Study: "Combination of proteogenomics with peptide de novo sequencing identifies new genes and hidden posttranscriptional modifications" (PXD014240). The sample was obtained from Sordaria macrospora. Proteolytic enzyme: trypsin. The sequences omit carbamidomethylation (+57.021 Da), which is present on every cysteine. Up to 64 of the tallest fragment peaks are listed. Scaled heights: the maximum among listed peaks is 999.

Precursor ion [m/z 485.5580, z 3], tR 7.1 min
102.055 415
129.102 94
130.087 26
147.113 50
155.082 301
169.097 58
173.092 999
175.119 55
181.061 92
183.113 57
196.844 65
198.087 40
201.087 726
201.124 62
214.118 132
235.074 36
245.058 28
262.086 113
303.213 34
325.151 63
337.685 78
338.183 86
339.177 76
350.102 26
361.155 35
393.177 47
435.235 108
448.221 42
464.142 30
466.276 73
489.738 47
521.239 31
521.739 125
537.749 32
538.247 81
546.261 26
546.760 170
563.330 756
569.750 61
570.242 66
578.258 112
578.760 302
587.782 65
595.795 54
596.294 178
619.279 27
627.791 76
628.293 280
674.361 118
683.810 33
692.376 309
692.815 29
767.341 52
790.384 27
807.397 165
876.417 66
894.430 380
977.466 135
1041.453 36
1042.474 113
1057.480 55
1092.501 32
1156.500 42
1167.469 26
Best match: AEVNM[Oxidation]SDEPYRK
Chance of being right: 0.99
Next best: none in contention
Molecular formula: C60H95N17O23S
Explained intensity: 64%
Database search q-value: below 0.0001
Protein match: Uncharacterized protein (SMACR_00871, A0A8S9A7H8)
Protein positions: 163-174
Protein's organism: Sordaria macrospora
Precursor neutral mass: 1453.652 Da
Order not shown by the fragments: A1-E2
Annotated peaks:
| m/z | ion |
|---|---|
| 102.055 | imm E |
| 129.102 | y1-H2O |
| 130.087 | y1-NH3 |
| 147.113 | y1 |
| 173.092 | a2 |
| 201.087 | b2 |
| 214.118 | internal VN |
| 235.074 | internal M[Oxidation]S |
| 262.086 | internal NM[Oxidation] |
| 303.213 | y2 |
| 337.685 | y5-H2O++ |
| 350.102 | internal M[Oxidation]SD |
| 361.155 | internal VNM[Oxidation] |
| 464.142 | internal NM[Oxidation]SD |
| 466.276 | y3 |
| 521.239 | y8++ |
| 546.261 | y9-CH4SO++ |
| 563.330 | y4 |
| 569.750 | y9-NH3++ |
| 578.258 | y9++ |
| 595.795 | y10-CH4SO++ |
| 619.279 | y10-NH3++ |
| 627.791 | y10++ |
| 674.361 | y5-H2O |
| 692.376 | y5 |
| 807.397 | y6 |
| 876.417 | y7-H2O |
| 894.430 | y7 |
| 977.466 | y8-CH4SO |